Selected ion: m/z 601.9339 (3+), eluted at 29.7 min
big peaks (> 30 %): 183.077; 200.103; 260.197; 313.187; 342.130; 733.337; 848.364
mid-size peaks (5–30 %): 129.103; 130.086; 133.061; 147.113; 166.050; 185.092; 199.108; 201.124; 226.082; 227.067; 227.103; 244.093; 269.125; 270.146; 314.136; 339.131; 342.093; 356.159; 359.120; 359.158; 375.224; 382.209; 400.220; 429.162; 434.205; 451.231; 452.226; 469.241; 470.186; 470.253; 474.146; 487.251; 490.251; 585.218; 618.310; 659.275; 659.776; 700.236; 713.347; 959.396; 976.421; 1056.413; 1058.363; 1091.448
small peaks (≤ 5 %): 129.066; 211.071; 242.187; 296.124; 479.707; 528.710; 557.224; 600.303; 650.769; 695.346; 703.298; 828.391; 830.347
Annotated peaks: 147.113 = y1 +K, 260.197 = y2 +I, 375.224 = y3 +D, 490.251 = y4 +D, 618.310 = y5 +Q, 733.337 = y6 +D, 848.364 = y7 +D, 976.421 = y8 +Q, 1091.448 = y9 +D, 659.275 = y11(2+) +PE, 200.103 = b2 +AQ, 313.187 = b3 +L, 400.220 = b4 +S, 487.251 = b5 +S, 713.347 = b7 +PE, 129.103 = y1-H2O, 130.086 = y1-NH3, 242.187 = y2-H2O, 600.303 = y5-H2O, 830.347 = y7-H2O, 959.396 = y8-NH3, 479.707 = y8-H2O(2+), 650.769 = y11-NH3(2+), 183.077 = b2-NH3, 382.209 = b4-H2O, 469.241 = b5-H2O, 185.092 = SP internal, 199.108 = PE-CO internal, 201.124 = LS internal, 227.103 = PE internal, 244.093 = DQ internal, 296.124 = SPE-H2O internal, 314.136 = SPE internal, 342.130 = PED internal, 359.120 = DQD internal, 429.162 = SPED internal, 470.186 = PEDQ internal, 474.146 = DQDD internal, 585.218 = PEDQD internal, 659.776 = y11(2+) M+1
Call: AQLSSPEDQDDQDDIK (99%)
Modifications: none
Theoretical neutral mass: 1802.7806 Da
Precursor error: -0.4 ppm
Matched intensity: 83%
Bond coverage: 13 of 15
Protein's organism: Homo sapiens
Observed mass: 1802.780 Da

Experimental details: Organism(s): Homo sapiens. Peptides were generated by digestion with trypsin. Fragmentation: HCD.